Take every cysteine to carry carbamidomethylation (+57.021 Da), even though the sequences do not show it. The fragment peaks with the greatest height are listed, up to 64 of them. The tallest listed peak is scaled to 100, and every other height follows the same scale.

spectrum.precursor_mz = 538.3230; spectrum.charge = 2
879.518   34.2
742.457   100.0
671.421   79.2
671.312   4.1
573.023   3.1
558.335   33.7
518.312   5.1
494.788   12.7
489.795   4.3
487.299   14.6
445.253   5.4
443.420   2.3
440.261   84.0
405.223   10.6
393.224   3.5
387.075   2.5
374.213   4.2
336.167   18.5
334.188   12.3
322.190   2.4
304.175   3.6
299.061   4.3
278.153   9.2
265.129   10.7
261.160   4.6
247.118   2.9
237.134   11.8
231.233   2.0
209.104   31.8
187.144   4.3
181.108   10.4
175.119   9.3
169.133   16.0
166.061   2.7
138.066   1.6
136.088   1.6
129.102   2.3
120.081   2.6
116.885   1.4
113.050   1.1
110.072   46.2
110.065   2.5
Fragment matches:
175.119,y1 +R
374.213,y3 +QA
487.299,y4 +I
558.335,y5 +A
671.421,y6 +L
742.457,y7 +A
879.518,y8 +H
440.261,y8++
489.795,y9++ +V
334.188,b3 +PVH
405.223,b4 +A
518.312,b5 +L
169.133,a2
181.108,int. HA-CO
209.104,int. HA
237.134,int. VH
322.190,int. HAL
393.224,int. HALA
110.072,immonium H
Possible peptides:
  PVHALAIQAR	very high
Modifications: none; Calculated mass: 1074.6298 Da; Precursor error: +1.5 ppm; Bond coverage: 8 of 9; From protein: BolA-like protein 1 (BOLA1, Q9Y3E2); Organism: Homo sapiens; Observed mass: 1074.631 Da; Order not fixed by the main ion series: Q8-A9

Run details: The biological source of the sample is Homo sapiens. Dissociation method: HCD.